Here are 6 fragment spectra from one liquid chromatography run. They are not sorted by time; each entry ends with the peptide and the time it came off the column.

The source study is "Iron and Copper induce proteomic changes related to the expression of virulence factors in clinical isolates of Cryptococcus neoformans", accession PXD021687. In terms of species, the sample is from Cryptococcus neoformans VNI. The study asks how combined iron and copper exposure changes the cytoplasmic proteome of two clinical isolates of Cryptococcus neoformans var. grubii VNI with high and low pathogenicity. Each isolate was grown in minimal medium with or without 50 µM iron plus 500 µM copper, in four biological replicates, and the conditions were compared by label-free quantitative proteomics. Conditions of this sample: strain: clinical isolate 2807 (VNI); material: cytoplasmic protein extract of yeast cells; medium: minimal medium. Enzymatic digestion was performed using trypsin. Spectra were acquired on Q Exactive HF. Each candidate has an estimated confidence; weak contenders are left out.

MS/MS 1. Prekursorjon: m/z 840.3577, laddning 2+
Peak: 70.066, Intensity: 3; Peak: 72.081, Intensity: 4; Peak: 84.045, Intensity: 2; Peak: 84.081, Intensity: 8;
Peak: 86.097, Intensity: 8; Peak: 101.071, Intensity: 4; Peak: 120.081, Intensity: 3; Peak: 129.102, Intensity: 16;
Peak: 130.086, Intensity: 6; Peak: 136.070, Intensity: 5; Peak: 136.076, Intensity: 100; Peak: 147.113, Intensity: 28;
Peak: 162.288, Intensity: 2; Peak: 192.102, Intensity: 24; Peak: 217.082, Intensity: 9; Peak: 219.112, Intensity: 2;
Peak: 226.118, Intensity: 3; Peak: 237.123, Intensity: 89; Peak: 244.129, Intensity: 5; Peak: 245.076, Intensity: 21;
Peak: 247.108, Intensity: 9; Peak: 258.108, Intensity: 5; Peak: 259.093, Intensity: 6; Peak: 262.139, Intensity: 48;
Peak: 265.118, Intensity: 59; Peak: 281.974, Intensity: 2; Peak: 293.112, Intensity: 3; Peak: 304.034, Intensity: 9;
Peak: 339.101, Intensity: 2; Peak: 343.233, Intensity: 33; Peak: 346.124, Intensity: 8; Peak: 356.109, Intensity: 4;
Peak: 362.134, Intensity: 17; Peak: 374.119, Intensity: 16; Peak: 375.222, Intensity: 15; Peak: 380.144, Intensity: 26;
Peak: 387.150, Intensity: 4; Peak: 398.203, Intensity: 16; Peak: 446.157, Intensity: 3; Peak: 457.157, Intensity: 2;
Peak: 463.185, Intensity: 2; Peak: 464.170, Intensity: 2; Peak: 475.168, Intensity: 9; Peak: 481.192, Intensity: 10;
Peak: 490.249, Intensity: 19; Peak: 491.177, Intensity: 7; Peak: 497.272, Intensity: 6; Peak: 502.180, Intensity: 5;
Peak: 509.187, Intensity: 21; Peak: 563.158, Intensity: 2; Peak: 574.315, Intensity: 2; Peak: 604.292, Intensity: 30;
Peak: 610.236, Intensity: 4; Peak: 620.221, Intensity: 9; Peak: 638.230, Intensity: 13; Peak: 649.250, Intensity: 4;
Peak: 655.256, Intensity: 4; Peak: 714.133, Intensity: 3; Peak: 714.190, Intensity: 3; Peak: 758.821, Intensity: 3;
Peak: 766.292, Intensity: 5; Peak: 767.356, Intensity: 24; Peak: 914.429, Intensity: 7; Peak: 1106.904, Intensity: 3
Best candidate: YTDEEQFYNDIDK, 0.99
Labelled peaks: 147.113 is y1 | 262.139 is y2 | 375.222 is y3 | 490.249 is y4 | 604.292 is y5 | 767.356 is y6 | 914.429 is y7 | 758.821 is y12 2+ | 265.118 is b2 | 380.144 is b3 | 509.187 is b4 | 638.230 is b5 | 766.292 is b6 | 129.102 is y1-H2O | 130.086 is y1-NH3 | 244.129 is y2-H2O | 247.108 is b2-H2O | 362.134 is b3-H2O | 491.177 is b4-H2O | 620.221 is b5-H2O | 237.123 is a2 | 481.192 is a4 | 610.236 is a5 | 217.082 is internal TD | 245.076 is internal DE | 258.108 is internal EQ | 259.093 is internal EE | 346.124 is internal TDE | 356.109 is internal DEE-H2O | 374.119 is internal DEE | 387.150 is internal EEQ | 475.168 is internal TDEE | 502.180 is internal DEEQ | 84.045 is imm(E-H2O) | 84.081 is imm(K-NH3) | 86.097 is imm(L/I) | 101.071 is imm(Q) | 120.081 is imm(F) | 136.076 is imm(Y)
RT: 73.9 min

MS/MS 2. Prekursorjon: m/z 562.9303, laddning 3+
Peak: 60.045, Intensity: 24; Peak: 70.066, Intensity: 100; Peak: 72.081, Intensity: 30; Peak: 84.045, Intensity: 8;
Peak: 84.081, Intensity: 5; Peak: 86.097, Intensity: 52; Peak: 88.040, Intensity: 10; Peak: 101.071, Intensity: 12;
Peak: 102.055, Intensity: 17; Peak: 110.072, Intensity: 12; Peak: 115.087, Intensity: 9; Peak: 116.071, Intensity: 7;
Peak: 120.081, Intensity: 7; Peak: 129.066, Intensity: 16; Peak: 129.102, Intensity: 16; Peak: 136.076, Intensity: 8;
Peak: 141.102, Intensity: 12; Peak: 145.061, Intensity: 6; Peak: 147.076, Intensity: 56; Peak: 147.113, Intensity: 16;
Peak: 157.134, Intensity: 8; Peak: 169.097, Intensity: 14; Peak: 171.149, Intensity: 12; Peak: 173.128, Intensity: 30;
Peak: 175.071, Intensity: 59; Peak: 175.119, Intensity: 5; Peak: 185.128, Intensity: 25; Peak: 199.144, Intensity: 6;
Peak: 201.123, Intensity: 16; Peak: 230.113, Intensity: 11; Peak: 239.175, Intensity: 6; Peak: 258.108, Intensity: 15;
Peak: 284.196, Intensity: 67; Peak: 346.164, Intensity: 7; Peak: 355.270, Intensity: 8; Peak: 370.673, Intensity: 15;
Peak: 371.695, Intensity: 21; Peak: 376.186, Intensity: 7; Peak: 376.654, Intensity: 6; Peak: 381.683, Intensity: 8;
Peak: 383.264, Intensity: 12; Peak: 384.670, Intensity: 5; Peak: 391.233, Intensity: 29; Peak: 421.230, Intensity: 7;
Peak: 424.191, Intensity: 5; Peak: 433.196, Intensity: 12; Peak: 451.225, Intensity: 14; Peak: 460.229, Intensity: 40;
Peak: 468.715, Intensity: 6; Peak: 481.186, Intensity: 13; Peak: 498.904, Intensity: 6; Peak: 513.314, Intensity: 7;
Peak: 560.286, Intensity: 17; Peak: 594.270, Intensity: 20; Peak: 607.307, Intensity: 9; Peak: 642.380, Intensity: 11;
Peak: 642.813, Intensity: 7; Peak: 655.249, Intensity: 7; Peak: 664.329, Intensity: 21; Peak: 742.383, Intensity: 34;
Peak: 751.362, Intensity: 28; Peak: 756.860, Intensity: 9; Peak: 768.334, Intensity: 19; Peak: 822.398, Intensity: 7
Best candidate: SSPMHDLPASGSEPFK, 0.99
Labelled peaks: 147.113 is y1 | 391.233 is y3 | 607.307 is y5 | 664.329 is y6 | 751.362 is y7 | 376.186 is y7 2+ | 822.398 is y8 | 460.229 is y9 2+ | 642.813 is y12 2+ | 756.860 is y14 2+ | 175.071 is b2 | 655.249 is b6 | 768.334 is b7 | 384.670 is b7 2+ | 433.196 is b8 2+ | 468.715 is b9 2+ | 129.102 is y1-H2O | 451.225 is y9-H2O 2+ | 424.191 is b8-H2O 2+ | 60.045 is a1 | 147.076 is a2 | 141.102 is internal PA-CO | 145.061 is internal SG | 169.097 is internal PA | 481.186 is internal PMHD | 594.270 is internal PMHDL | 70.066 is imm(P) | 84.045 is imm(E-H2O) | 84.081 is imm(K-NH3) | 86.097 is imm(L/I) | 88.040 is imm(D) | 102.055 is imm(E) | 110.072 is imm(H) | 120.081 is imm(F)
RT: 57.7 min

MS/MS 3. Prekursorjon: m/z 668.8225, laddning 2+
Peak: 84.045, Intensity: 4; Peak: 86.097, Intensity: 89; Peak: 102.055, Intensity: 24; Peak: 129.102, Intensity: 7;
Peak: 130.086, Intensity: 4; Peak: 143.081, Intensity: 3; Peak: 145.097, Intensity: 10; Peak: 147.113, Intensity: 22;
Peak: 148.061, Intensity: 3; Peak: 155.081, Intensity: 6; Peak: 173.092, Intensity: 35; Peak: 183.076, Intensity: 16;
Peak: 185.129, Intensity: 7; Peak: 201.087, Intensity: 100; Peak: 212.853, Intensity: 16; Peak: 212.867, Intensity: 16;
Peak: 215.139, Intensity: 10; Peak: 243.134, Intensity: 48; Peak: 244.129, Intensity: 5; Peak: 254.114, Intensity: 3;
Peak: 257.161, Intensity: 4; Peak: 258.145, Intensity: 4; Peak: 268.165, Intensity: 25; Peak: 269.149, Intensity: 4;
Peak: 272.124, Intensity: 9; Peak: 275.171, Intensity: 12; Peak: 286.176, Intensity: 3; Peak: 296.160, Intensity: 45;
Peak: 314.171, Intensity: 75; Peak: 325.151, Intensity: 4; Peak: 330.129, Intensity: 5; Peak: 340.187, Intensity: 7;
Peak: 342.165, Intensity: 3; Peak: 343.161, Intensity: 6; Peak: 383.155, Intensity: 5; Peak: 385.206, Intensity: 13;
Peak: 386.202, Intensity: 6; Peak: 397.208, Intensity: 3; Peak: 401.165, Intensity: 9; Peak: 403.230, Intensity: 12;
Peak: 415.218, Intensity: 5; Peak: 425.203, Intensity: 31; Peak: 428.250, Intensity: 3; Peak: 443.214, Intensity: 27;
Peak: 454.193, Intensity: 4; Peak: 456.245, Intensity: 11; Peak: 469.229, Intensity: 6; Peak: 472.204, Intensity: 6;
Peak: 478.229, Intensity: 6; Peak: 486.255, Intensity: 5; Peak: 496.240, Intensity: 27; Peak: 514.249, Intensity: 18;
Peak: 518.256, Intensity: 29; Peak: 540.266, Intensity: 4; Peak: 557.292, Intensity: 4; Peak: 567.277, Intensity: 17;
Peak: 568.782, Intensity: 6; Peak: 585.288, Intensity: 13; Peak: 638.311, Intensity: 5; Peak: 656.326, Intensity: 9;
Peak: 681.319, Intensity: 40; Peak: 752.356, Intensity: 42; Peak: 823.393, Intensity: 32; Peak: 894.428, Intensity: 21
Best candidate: EALEAAAYDQQK, 0.99
Labelled peaks: 147.113 is y1 | 275.171 is y2 | 403.230 is y3 | 518.256 is y4 | 681.319 is y5 | 752.356 is y6 | 823.393 is y7 | 894.428 is y8 | 568.782 is y10 2+ | 201.087 is b2 | 314.171 is b3 | 443.214 is b4 | 514.249 is b5 | 585.288 is b6 | 656.326 is b7 | 129.102 is y1-H2O | 130.086 is y1-NH3 | 257.161 is y2-H2O | 258.145 is y2-NH3 | 386.202 is y3-NH3 | 183.076 is b2-H2O | 296.160 is b3-H2O | 425.203 is b4-H2O | 496.240 is b5-H2O | 567.277 is b6-H2O | 638.311 is b7-H2O | 102.055 is a1 | 173.092 is a2 | 286.176 is a3 | 415.218 is a4 | 486.255 is a5 | 557.292 is a6 | 143.081 is internal AA | 185.129 is internal AL | 215.139 is internal LE-CO | 243.134 is internal LE | 254.114 is internal EAA-H2O | 272.124 is internal EAA | 343.161 is internal EAAA | 385.206 is internal ALEA | 84.045 is imm(E-H2O) | 86.097 is imm(L/I)
RT: 43.3 min

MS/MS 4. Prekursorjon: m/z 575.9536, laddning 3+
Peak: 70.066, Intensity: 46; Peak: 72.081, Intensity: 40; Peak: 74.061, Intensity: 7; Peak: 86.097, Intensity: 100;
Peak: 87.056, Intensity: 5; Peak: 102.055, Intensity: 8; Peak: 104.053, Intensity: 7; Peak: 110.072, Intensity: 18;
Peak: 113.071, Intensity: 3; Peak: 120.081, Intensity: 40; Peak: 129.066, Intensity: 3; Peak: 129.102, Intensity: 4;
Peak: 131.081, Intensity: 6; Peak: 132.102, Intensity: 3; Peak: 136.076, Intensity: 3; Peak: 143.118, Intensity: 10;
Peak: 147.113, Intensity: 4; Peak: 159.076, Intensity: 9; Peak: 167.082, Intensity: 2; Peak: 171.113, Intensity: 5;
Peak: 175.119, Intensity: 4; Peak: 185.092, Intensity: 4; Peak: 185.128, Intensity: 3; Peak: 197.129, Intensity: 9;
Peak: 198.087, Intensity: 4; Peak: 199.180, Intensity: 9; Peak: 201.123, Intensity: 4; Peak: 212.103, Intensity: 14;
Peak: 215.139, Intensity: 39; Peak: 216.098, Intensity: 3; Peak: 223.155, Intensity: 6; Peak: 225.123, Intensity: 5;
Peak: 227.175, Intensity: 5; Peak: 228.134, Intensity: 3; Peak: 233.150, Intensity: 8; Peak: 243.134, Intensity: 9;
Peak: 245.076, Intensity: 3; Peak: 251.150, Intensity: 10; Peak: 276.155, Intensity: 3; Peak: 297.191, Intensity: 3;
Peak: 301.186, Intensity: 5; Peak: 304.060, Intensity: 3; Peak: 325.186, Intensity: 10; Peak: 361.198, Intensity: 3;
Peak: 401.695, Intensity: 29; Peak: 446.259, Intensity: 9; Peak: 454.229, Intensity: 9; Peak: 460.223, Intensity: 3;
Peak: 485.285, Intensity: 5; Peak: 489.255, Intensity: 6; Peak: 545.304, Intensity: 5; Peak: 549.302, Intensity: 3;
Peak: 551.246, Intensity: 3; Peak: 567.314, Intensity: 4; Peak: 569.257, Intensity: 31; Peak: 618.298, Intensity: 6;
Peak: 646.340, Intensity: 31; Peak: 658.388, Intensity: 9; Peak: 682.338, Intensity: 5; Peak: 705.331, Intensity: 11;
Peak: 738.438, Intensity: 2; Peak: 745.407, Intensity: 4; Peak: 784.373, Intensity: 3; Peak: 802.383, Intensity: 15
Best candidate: EIPNIEDLPSEQWR, 0.99
Labelled peaks: 175.119 is y1 | 361.198 is y2 | 489.255 is y3 | 618.298 is y4 | 705.331 is y5 | 802.383 is y6 | 401.695 is y6 2+ | 243.134 is b2 | 454.229 is b4 | 567.314 is b5 | 784.373 is y6-H2O | 225.123 is b2-H2O | 549.302 is b5-H2O | 102.055 is a1 | 215.139 is a2 | 167.082 is internal PS-H2O | 185.092 is internal PS | 212.103 is internal PN | 228.134 is internal NI | 245.076 is internal ED | 325.186 is internal IPN | 569.257 is internal PNIED | 682.338 is internal PNIEDL | 70.066 is imm(P) | 86.097 is imm(L/I) | 87.056 is imm(N)
RT: 102.0 min

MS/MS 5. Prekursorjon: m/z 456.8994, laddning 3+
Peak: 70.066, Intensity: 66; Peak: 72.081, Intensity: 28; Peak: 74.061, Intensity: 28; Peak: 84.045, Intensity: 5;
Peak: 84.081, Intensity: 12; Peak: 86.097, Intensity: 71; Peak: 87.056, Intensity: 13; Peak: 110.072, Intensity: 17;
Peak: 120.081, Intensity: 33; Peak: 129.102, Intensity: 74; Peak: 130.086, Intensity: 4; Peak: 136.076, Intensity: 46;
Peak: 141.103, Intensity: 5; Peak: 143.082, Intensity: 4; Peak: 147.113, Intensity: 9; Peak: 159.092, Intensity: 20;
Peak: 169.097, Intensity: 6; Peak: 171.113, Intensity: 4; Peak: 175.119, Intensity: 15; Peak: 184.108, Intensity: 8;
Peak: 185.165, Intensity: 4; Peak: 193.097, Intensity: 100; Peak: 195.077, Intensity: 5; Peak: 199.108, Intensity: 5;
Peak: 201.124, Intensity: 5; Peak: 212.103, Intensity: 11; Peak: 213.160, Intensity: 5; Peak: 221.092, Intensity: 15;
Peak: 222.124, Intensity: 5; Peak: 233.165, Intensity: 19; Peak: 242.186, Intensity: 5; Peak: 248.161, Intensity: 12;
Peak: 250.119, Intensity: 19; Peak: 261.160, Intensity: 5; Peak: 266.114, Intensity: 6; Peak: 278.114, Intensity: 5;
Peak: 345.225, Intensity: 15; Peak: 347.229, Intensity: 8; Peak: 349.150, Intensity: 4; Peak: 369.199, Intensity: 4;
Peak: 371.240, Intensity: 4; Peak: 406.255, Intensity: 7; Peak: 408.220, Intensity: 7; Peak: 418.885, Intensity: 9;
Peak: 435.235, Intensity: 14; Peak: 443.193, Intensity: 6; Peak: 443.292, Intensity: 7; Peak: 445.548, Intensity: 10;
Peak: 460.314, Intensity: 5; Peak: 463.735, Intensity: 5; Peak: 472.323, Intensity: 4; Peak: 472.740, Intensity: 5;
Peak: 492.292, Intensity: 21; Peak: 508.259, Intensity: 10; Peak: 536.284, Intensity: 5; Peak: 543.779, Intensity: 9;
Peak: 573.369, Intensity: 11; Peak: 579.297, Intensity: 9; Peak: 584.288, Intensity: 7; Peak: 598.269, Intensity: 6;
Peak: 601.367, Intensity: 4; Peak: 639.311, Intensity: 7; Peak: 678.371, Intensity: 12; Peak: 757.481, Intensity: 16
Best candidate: NPAAAEHWFGIR, 0.99
Labelled peaks: 175.119 is y1 | 345.225 is y3 | 492.292 is y4 | 678.371 is y5 | 408.220 is y6 2+ | 472.740 is y7 2+ | 508.259 is y8 2+ | 543.779 is y9 2+ | 579.297 is y10 2+ | 418.885 is y11 3+ | 212.103 is b2 | 463.735 is y7-H2O 2+ | 195.077 is b2-NH3 | 266.114 is b3-NH3 | 87.056 is a1 | 184.108 is a2 | 70.066 is imm(P) | 84.045 is imm(E-H2O) | 86.097 is imm(L/I) | 110.072 is imm(H) | 120.081 is imm(F) | 159.092 is imm(W)
RT: 70.2 min

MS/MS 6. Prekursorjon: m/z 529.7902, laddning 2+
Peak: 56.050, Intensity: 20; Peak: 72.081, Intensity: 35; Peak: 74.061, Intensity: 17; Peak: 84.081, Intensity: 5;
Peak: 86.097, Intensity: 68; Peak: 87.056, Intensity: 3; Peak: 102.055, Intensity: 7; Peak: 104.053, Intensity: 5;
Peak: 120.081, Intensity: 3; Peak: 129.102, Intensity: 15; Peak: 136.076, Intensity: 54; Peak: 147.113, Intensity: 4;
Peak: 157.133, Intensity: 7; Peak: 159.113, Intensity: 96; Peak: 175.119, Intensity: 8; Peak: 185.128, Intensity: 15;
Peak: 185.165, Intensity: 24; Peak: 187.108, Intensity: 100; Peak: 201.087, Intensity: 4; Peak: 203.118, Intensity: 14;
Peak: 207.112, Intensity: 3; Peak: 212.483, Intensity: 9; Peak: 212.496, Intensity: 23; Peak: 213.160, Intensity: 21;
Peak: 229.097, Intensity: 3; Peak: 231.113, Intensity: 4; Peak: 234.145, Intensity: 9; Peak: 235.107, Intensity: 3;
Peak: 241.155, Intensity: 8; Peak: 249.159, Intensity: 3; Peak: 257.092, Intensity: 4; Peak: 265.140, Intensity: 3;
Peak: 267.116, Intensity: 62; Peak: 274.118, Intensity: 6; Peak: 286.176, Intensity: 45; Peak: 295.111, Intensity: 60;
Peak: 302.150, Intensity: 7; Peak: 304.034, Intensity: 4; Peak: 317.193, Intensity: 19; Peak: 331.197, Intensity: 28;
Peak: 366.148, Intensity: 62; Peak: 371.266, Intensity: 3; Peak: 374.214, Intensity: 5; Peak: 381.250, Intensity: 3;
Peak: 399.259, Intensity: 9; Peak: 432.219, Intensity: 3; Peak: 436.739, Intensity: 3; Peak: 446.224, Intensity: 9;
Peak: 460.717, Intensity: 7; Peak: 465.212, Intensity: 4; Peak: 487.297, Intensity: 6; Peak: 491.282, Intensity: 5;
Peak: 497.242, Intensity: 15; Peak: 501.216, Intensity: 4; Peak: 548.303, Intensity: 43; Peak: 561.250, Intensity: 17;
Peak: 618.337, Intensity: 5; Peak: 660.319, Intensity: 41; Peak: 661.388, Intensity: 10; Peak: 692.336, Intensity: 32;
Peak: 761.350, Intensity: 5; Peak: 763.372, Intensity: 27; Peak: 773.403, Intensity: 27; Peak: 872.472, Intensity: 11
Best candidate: SVVLVDDPSK, 0.99
Labelled peaks: 147.113 is y1 | 234.145 is y2 | 331.197 is y3 | 446.224 is y4 | 561.250 is y5 | 660.319 is y6 | 773.403 is y7 | 872.472 is y8 | 436.739 is y8 2+ | 187.108 is b2 | 286.176 is b3 | 399.259 is b4 | 129.102 is y1-H2O | 381.250 is b4-H2O | 159.113 is a2 | 371.266 is a4 | 185.165 is internal VL-CO | 213.160 is internal VL | 72.081 is imm(V) | 84.081 is imm(K-NH3) | 86.097 is imm(L/I)
Apparently also in the isolation window: M[Oxidation]FAYPDAAR, 2+, precursor 529.24. Ions: 175.119 is y1 | 295.111 is b2 | 317.193 is y3 | 366.148 is b3 | 432.219 is y4 | 692.336 is y6 | 763.372 is y7
RT: 49.2 min